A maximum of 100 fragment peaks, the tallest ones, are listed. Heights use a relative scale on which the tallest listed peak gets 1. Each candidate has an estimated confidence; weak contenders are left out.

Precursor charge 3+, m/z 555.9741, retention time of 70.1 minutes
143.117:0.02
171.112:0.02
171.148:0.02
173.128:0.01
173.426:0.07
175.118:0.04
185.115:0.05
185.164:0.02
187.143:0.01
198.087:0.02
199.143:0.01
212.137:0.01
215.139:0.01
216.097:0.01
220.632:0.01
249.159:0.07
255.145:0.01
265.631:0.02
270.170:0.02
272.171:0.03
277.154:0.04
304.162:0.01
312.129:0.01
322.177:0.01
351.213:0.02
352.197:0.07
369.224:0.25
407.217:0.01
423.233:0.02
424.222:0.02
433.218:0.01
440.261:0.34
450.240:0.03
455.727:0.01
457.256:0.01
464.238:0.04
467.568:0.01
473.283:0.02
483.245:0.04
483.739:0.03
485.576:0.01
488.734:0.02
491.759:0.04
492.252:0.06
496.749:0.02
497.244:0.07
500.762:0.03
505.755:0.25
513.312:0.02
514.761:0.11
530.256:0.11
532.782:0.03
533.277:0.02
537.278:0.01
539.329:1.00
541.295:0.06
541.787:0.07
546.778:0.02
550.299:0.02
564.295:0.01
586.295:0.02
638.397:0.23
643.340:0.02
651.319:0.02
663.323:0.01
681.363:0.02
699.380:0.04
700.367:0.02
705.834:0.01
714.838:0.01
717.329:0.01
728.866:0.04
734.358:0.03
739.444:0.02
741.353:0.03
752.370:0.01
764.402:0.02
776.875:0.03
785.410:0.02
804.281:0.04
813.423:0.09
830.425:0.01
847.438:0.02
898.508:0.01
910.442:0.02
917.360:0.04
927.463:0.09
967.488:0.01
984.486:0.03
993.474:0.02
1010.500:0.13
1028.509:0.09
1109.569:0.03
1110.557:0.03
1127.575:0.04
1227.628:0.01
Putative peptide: YLAHTLNNTVVAPPR [99%]
PTMs: none
Formula: C75H120N22O21
Backbone bonds with an ion: 11 of 14
Observed mass: 1664.900 Da
Stretches of unproven order: Y1-L2, A3-T5
What each peak is:
- y1, 175.118
- y2, 272.171
- y3, 369.224
- y3 2+, 185.115
- y4, 440.261
- y4 2+, 220.632
- y5, 539.329
- y5 2+, 270.170
- y6, 638.397
- y7, 739.444
- b2, 277.154
- b5, 586.295
- b6, 699.380
- b7, 813.423
- b7 2+, 407.217
- b8, 927.463
- b8 2+, 464.238
- b9, 1028.509
- b9 2+, 514.761
- b10, 1127.575
- b10 2+, 564.295
- y2-NH3, 255.145
- y3-H2O, 351.213
- y3-NH3, 352.197
- y4-NH3, 423.233
- b6-H2O, 681.363
- b8-NH3, 910.442
- b8-NH3 2+, 455.727
- b9-H2O, 1010.500
- b9-H2O 2+, 505.755
- b10-H2O, 1109.569
- b10-NH3, 1110.557
- a2, 249.159
- precursor-NH3 3+, 550.299
- int. VA-CO, 143.117
- int. VA, 171.112
- int. VV-CO, 171.148
- int. TL-CO, 187.143
- int. NT-H2O, 198.087
- int. VV, 199.143
- int. TL, 215.139
- int. NT, 216.097

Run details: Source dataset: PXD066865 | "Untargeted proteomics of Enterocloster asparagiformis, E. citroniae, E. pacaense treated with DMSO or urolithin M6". Sample details: material: cell lysate; treatment: vehicle (DMSO); time: 4 h. Proteins were proteolysed with trypsin. Acquisition instrument: Orbitrap Fusion.